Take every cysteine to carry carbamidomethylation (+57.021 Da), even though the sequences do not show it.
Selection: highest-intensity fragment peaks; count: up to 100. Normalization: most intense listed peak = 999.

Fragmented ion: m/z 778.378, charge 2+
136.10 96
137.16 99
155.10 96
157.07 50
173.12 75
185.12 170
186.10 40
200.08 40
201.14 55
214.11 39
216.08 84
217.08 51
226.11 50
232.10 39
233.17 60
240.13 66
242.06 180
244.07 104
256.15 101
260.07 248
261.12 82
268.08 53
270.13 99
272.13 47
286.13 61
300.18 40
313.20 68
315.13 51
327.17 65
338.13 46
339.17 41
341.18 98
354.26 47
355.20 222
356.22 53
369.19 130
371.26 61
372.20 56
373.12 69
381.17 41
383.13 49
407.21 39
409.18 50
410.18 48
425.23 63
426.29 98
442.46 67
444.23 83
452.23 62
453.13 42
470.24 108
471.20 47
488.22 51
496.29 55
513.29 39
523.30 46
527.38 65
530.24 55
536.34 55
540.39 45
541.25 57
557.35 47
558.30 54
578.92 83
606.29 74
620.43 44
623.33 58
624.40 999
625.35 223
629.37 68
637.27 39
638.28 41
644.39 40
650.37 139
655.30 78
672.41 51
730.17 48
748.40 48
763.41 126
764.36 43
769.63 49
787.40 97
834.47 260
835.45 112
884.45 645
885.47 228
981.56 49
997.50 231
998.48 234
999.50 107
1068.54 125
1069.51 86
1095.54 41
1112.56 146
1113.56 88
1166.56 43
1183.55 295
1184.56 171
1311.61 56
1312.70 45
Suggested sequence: DGSLANNPYPGDVTK[Label:13C(6)15N(2)] 0.99
Monoisotopic mass: 1554.7405 Da
Matched intensity: 57%
Bond coverage: 13 of 14
Protein's organism: Homo sapiens
Ion assignments: 624.40 [y6], 884.45 [y8], 1183.55 [y11], 260.07 [b3], 998.48 [y9], 885.47 [y8 iso1], 625.35 [y6 iso1], 355.20 [y3], 242.06 [b3-H2O], 1184.56 [y11 iso1], 1112.56 [y10], 1068.54 [b11-H2O], 470.24 [y4], 999.50 [y9 iso1], 256.15 [y2], 137.16 [y1-H2O], 426.29 [b5-H2O], 787.40 [y7], 155.10 [y1], 136.10 [imm(Y)], 1113.56 [y10 iso1], 1069.51 [b11-H2O iso1], 444.23 [b5], 655.30 [b7-NH3], 173.12 [b2], 606.29 [y6-H2O], 373.12 [b4], 527.38 [y5], 452.23 [y4-H2O], 541.25 [b6-NH3], 530.24 [a6], 558.30 [b6], 356.22 [y3 iso1], 672.41 [b7], 1166.56 [y11-NH3], 1095.54 [y10-NH3], 232.10 [a3]

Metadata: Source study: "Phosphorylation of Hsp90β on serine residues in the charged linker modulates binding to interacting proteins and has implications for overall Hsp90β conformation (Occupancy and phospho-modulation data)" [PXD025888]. In terms of species, the sample is from Homo sapiens. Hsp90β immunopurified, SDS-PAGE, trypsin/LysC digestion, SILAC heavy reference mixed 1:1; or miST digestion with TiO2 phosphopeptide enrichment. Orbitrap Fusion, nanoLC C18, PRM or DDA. The experiment used Orbitrap Fusion as its mass spectrometer. The fragment scans are low resolution (about ±0.5 m/z).